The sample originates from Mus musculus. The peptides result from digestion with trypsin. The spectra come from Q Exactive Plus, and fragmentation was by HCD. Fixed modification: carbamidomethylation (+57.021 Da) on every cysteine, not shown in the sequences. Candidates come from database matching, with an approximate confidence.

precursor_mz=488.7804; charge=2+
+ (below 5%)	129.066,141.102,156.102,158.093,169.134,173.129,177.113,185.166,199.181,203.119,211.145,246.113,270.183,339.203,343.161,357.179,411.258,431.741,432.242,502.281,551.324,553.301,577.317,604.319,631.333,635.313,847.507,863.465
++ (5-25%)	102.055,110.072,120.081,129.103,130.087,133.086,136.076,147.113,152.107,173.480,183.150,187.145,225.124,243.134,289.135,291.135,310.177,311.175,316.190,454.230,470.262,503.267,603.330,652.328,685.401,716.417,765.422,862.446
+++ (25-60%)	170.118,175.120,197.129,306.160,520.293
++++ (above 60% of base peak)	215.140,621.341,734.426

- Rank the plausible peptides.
  ELLTK(hib)MR
Confidence in the match: probable

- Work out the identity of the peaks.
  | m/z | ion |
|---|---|
| 102.055 | a1+ |
| 158.093 | y1-NH3+ |
| 175.120 | y1+ |
| 215.140 | a2+ |
| 225.124 | b2-H2O+ |
| 243.134 | b2+ |
| 289.135 | y2-NH3+ |
| 306.160 | y2+ |
| 311.175 | y4++ |
| 316.190 | int. TK(hib) |
| 502.281 | y3-H2O+ |
| 503.267 | y3-NH3+ |
| 520.293 | y3+ |
| 603.330 | y4-H2O+ |
| 604.319 | y4-NH3+ |
| 621.341 | y4+ |
| 716.417 | y5-H2O+ |
| 734.426 | y5+ |
| 847.507 | y6+ |